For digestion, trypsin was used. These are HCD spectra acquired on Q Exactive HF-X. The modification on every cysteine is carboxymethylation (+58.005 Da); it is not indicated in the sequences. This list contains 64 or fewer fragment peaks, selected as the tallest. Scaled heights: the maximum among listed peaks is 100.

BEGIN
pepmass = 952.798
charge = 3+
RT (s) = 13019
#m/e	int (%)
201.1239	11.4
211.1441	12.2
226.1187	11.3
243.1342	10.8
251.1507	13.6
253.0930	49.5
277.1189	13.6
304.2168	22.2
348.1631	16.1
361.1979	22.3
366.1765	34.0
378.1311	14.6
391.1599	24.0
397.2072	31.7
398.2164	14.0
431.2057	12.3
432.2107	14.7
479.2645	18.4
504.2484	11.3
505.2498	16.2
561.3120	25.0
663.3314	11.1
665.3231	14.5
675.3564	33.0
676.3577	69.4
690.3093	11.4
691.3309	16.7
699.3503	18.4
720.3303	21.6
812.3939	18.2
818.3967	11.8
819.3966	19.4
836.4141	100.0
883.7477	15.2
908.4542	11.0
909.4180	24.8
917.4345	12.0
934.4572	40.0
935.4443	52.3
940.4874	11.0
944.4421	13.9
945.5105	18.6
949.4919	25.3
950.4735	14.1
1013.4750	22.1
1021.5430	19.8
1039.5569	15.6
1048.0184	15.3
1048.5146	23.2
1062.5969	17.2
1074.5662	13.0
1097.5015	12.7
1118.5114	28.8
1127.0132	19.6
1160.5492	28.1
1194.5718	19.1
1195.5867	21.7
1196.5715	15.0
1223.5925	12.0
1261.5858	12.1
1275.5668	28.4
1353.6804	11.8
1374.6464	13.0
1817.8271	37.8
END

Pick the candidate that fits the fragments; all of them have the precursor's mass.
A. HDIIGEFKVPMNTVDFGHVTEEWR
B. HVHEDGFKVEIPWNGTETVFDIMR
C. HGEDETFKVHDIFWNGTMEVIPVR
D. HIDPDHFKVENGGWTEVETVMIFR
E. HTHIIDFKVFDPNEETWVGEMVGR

Choose A, HDIIGEFKVPMNTVDFGHVTEEWR.

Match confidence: almost certain, 99%
Fragment annotation: 253.0930 [b2], 348.1631 [b3-18], 361.1979 [y2], 366.1765 [b3], 479.2645 [b4], 665.3231 [b6], 720.3303 [y5], 812.3939 [b7], 819.3966 [y6], 909.4180 [y15^2+], 940.4874 [b8], 1013.4750 [y8], 1021.5430 [b9-18], 1039.5569 [b9], 1160.5492 [y9], 1275.5668 [y10], 1374.6464 [y11], 1817.8271 [y15]